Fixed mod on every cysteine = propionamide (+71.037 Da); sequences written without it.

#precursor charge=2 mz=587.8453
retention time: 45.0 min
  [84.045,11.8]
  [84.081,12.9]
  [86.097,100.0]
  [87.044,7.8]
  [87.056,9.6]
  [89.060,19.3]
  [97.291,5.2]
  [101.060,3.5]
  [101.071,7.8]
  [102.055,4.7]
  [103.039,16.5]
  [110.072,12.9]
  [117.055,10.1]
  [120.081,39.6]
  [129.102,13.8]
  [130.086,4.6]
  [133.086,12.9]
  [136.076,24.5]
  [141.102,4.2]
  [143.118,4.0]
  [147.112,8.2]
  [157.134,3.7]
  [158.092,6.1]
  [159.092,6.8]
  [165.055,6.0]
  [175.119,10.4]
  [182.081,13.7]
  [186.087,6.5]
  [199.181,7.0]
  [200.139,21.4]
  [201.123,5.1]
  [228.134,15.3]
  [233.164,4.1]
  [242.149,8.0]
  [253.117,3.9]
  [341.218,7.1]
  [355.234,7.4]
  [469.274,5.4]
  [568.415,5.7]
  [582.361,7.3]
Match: NIIQLIINAY
ID confidence: very likely
Runners-up: none close
Chemical formula: C55H91N13O15
Monoisotopic mass: 1173.6758 Da
Share of listed intensity explained: 53%
Source protein: Integrin beta-5 (ITGB5, P18084)
Location: 366-375
Protein's organism: Homo sapiens
Termini: one end was not made by the enzyme
Residues the ladder does not order: N1-I2, I6-N8
What each peak is: 84.05 is imm. Q-NH3, 86.10 is imm. L/I, 87.06 is a(1), 101.07 is imm. Q, 136.08 is imm. Y, 158.09 is internal-NA-CO, 182.08 is y(1), 186.09 is internal-NA, 200.14 is a(2), 228.13 is b(2), 242.15 is internal-IQ, 253.12 is y(2), 341.22 is b(3), 355.23 is internal-IIQ, 469.27 is b(4), 582.36 is b(5)

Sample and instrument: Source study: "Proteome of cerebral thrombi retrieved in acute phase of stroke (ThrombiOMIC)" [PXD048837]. The sample under study is from Homo sapiens. Proteomic profiling of cerebral thrombi retrieved by mechanical thrombectomy from acute ischemic stroke patients with large vessel occlusion, aimed at finding biomarkers of clinical outcome and understanding stroke physiopathology. Thrombus lysates were separated into gel portions (130-40 kDa and 40-15 kDa) and analysed by label-free LC-MS/MS; these runs are the 130-40 kDa portion of six thrombi. The sample: material: cerebral thrombus; clinical group: acute ischemic stroke with large vessel occlusion; treatment: mechanical thrombectomy; extract: gel portion 130-40 kDa, in-gel tryptic digest. Peptides were produced with trypsin as the protease. Tandem mass spectra were obtained on Q Exactive by means of HCD fragmentation.